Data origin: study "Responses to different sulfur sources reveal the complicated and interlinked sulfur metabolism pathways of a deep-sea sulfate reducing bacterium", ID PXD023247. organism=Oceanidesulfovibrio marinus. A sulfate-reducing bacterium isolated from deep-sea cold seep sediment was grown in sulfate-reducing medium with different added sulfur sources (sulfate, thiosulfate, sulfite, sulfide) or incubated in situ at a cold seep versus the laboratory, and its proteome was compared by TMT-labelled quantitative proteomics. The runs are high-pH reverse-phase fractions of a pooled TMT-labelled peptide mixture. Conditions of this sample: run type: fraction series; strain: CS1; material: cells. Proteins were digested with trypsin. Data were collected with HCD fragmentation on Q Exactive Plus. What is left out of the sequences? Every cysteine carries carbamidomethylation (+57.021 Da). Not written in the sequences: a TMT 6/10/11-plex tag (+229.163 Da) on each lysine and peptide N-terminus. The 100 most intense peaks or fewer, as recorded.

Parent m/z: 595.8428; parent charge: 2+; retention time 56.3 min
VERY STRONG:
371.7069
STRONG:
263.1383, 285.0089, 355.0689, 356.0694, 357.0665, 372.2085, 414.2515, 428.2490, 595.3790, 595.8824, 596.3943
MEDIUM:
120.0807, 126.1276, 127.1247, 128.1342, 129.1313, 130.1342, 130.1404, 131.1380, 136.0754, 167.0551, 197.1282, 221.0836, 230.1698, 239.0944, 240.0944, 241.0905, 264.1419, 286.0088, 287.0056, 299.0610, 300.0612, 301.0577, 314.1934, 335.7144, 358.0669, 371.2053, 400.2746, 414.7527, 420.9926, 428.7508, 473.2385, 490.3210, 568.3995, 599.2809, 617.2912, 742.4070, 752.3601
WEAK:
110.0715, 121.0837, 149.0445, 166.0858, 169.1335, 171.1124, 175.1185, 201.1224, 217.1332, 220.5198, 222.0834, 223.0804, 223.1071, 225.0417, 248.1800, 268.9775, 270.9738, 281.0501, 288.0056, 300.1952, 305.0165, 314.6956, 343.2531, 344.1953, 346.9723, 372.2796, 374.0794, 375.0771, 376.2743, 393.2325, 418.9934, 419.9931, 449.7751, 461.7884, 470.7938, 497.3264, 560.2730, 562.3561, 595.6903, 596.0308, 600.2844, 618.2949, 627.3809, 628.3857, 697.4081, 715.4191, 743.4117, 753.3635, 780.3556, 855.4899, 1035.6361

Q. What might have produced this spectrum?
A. LFHDIIGF
Chance of being right: 99%

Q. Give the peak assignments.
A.
166.09  y1 +F
223.11  y2 +G
343.25  b1 +L
490.32  b2 +F
627.38  b3 +H
742.41  b4 +D
371.71  b4 2+
855.49  b5 +I
428.25  b5 2+
110.07  imm(H)
120.08  imm(F)
230.17  intact tag
126.13  reporter
127.12  reporter
128.13  reporter
129.13  reporter
130.13  reporter
130.14  reporter
131.14  reporter
121.08  imm(F) isotope
372.21  b4 2+ isotope
428.75  b5 2+ isotope
743.41  b4 isotope

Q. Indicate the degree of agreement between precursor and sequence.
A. Against the calculated m/z of 595.8422, the error is +1.0 ppm.

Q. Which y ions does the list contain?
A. y1 and y2.

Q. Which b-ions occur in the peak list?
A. b1, b2, b3, b4 and b5.

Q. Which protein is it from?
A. ABC transporter substrate-binding protein (DQK91_00805, A0A6P1ZPN6), residues 203 to 210.